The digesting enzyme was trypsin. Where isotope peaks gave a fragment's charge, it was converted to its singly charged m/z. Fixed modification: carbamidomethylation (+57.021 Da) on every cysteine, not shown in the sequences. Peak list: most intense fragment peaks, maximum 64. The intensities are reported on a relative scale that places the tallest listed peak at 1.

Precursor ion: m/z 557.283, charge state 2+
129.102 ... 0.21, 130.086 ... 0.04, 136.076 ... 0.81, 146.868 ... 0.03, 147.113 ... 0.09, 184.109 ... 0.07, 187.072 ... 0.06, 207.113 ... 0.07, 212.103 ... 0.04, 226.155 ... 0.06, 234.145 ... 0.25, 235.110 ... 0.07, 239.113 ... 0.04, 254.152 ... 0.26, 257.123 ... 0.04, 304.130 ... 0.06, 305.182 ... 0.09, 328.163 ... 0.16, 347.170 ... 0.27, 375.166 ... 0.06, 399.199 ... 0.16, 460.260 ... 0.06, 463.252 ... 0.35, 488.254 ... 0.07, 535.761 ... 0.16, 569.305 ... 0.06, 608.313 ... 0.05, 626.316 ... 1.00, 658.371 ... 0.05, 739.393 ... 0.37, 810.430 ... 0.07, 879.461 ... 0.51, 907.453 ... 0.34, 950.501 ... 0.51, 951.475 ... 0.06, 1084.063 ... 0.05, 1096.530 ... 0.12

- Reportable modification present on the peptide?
  Yes: dehydration on S3.

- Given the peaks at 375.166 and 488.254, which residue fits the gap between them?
  The gap comes to 113.088. The residue that fits is leucine or isoleucine (L/I), residue mass 113.084.

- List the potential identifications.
  YAS(-h2o)ALYSAASK
Match confidence: very likely, 90%
Other candidates: none

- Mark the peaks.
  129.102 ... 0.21 [y1-H2O], 130.086 ... 0.04 [y1-NH3], 136.076 ... 0.81 [Imm-Y], 146.868 ... 0.03 [?], 147.113 ... 0.09 [y1], 184.109 ... 0.07 [?], 187.072 ... 0.06 [?], 207.113 ... 0.07 [a2], 212.103 ... 0.04 [int AS(-h2o)A], 226.155 ... 0.06 [?], 234.145 ... 0.25 [y2], 235.110 ... 0.07 [b2], 239.113 ... 0.04 [?], 254.152 ... 0.26 [int S(-h2o)AL], 257.123 ... 0.04 [?], 304.130 ... 0.06 [b3], 305.182 ... 0.09 [y3], 328.163 ... 0.16 [?], 347.170 ... 0.27 [a4], 375.166 ... 0.06 [b4], 399.199 ... 0.16 [?], 460.260 ... 0.06 [a5], 463.252 ... 0.35 [y5], 488.254 ... 0.07 [b5], 535.761 ... 0.16 [?], 569.305 ... 0.06 [?], 608.313 ... 0.05 [y6-H2O], 626.316 ... 1.00 [y6], 658.371 ... 0.05 [?], 739.393 ... 0.37 [y7], 810.430 ... 0.07 [y8], 879.461 ... 0.51 [y9], 907.453 ... 0.34 [?], 950.501 ... 0.51 [y10], 951.475 ... 0.06 [?], 1084.063 ... 0.05 [?], 1096.530 ... 0.12 [?]

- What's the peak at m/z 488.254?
  The peak at m/z 488.254 is b5: the first 5 residues (YASAL), charge 1+.